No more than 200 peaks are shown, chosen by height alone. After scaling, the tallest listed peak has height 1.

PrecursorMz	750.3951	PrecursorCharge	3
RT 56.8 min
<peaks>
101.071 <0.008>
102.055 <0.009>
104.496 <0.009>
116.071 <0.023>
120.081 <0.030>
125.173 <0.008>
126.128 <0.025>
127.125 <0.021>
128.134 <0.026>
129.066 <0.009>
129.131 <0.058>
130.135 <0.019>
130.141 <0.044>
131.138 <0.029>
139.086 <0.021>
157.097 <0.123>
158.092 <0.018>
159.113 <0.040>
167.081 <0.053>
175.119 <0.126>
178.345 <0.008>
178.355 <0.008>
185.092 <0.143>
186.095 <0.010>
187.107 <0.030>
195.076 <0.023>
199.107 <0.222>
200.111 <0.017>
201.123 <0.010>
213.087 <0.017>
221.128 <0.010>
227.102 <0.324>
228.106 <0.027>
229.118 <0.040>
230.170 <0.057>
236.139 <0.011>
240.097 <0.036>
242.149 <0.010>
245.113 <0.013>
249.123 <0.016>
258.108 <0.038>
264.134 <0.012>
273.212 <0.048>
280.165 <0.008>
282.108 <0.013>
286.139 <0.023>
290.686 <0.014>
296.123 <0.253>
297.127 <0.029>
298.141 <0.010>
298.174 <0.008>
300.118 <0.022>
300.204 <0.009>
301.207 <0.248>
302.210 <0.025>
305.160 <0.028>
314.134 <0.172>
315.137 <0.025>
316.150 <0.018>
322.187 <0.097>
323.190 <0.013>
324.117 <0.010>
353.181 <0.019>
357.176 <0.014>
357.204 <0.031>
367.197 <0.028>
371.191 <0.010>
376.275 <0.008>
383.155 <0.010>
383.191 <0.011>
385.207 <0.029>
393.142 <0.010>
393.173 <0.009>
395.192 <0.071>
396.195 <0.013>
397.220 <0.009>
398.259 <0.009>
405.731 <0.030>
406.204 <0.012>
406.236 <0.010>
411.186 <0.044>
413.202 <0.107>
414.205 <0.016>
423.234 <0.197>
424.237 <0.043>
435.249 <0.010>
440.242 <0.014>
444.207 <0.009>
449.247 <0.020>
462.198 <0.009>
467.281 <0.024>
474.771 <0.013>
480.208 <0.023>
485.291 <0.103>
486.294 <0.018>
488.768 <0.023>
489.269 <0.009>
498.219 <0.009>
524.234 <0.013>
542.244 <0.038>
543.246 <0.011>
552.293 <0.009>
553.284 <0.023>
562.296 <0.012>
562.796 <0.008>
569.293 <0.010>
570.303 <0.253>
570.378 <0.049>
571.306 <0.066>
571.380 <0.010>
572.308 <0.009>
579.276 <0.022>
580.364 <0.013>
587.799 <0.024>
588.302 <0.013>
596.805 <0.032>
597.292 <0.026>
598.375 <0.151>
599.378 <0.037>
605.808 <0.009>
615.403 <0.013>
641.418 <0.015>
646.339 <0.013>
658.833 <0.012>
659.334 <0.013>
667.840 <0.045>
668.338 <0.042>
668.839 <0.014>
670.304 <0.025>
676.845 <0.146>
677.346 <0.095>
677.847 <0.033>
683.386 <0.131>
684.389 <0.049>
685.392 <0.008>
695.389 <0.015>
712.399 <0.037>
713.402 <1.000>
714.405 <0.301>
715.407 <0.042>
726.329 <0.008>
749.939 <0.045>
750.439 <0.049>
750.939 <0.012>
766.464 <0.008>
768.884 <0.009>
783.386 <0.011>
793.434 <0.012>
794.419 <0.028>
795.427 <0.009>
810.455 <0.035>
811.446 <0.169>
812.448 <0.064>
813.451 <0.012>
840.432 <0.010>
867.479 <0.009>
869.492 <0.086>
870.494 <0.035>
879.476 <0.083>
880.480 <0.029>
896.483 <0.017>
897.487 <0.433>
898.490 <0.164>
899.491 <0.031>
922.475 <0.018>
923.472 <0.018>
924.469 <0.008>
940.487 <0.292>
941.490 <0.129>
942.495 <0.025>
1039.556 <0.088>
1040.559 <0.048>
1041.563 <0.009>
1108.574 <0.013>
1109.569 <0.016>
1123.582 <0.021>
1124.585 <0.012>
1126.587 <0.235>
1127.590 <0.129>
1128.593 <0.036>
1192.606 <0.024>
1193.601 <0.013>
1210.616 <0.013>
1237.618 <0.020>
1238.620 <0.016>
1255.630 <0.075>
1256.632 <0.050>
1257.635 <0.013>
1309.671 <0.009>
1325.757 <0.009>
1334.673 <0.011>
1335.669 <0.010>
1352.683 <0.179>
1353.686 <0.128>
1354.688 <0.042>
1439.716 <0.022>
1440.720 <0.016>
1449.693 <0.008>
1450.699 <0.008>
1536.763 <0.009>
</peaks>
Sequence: [+229.1629]-APSLDPSPESVEQLFTFR, 99%
Modifications: a TMT 6/10/11-plex tag on the N-terminus | Chemical formula: C99[13C]4H158N23[15N]O32 | Precursor mass error: +2.5 ppm | Bonds covered: 17 of 17 | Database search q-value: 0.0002 | Source protein: Nitroreductase (E8L03_02205, A0ABX6NC36) | Residues: 73-90 | Stretches of unproven order: none
Annotated peaks:
y1 +R 175.12
y2 +F 322.19
y3 +T 423.23
y4 +F 570.30
y5 +L 683.39
y6 +Q 811.45
y7 +E 940.49
y8 +V 1039.56
y9 +S 1126.59
y10 +E 1255.63
y11 +P 1352.68
y11²⁺ 676.85
y12 +S 1439.72
y13 +P 1536.76
y13²⁺ 768.88
b1 +[+229.1629]-A 301.21
b2 +P 398.26
b3 +S 485.29
b4 +L 598.38
b5 +D 713.40
b6 +P 810.46
b7 +S 897.49
b9 +PE 1123.58
b10 +S 1210.62
b11 +V 1309.67
y1-NH3 158.09
y2-NH3 305.16
y3-NH3 406.20
y4-H2O 552.29
y6-H2O 793.43
y6-NH3 794.42
y6-H2O²⁺ 397.22
y7-H2O 922.48
y9-H2O 1108.57
y9-NH3 1109.57
y10-H2O 1237.62
y11-H2O 1334.67
y11-H2O²⁺ 667.84
b3-H2O 467.28
b4-H2O 580.36
b5-H2O 695.39
b7-H2O 879.48
b10-H2O 1192.61
a1 273.21
a4 570.38
a7 869.49
internal-PS-CO 157.10
internal-SV-CO 159.11
internal-PS-H2O 167.08
internal-PS 185.09
internal-SV 187.11
internal-PE-CO 199.11
internal-SL 201.12
internal-DP 213.09
internal-FT-CO 221.13
internal-PE 227.10
internal-LD 229.12
internal-EQ-H2O 240.10
internal-QL 242.15
internal-FT 249.12
internal-EQ 258.11
internal-PSL-H2O 280.17
internal-DPS-H2O 282.11
internal-SPE-H2O 296.12
internal-SLD-H2O 298.14
internal-PSL 298.17
internal-DPS 300.12
internal-SPE 314.13
internal-SLD 316.15
internal-EQL-H2O 353.18
internal-VEQ 357.18
internal-EQL 371.19
internal-PSPE 411.19
internal-PSLD 413.20
internal-SVEQ 444.21
internal-PSPES 498.22
internal-PESVE 542.24
internal-PESVEQ 670.30
Imm-Q 101.07
Imm-E 102.06
Imm-F 120.08
cleaved tag 230.17
reporter ion 126.13
reporter ion 127.13
reporter ion 128.13
reporter ion 129.13
reporter ion 130.14
reporter ion 130.14
reporter ion 131.14
internal-PS+i 186.10
internal-PE-CO+i 200.11
internal-PE+i 228.11
internal-SPE-H2O+i 297.13
b1+i 302.21
internal-SPE+i 315.14
y2+i 323.19
internal-PSLD+i 414.21
y3+i 424.24
b3+i 486.29
internal-PESVE+i 543.25
y4+i 571.31
a4+i 571.38
y4+2i 572.31
b4+i 599.38
y11-H2O²⁺+i 668.34
y11-H2O²⁺+2i 668.84
y11²⁺+i 677.35
y11²⁺+2i 677.85
y5+i 684.39
y5+2i 685.39
b5+i 714.41
b5+2i 715.41
y6-NH3+i 795.43
y6+i 812.45
y6+2i 813.45
a7+i 870.49
b7-H2O+i 880.48
b7+i 898.49
b7+2i 899.49
y7-H2O+i 923.47
y7-H2O+2i 924.47
y7+i 941.49
y7+2i 942.50
y8+i 1040.56
y8+2i 1041.56
b9+i 1124.59
y9+i 1127.59
y9+2i 1128.59
b10-H2O+i 1193.60
y10-H2O+i 1238.62
y10+i 1256.63
y10+2i 1257.64
y11-H2O+i 1335.67
y11+i 1353.69
y11+2i 1354.69
y12+i 1440.72

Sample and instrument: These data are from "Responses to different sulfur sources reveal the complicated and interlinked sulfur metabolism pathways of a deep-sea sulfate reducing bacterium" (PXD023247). The material is from Oceanidesulfovibrio marinus. Experimental condition: run type: fraction series; strain: CS1; material: cells. Cleaved with trypsin. These are HCD spectra acquired on Q Exactive Plus.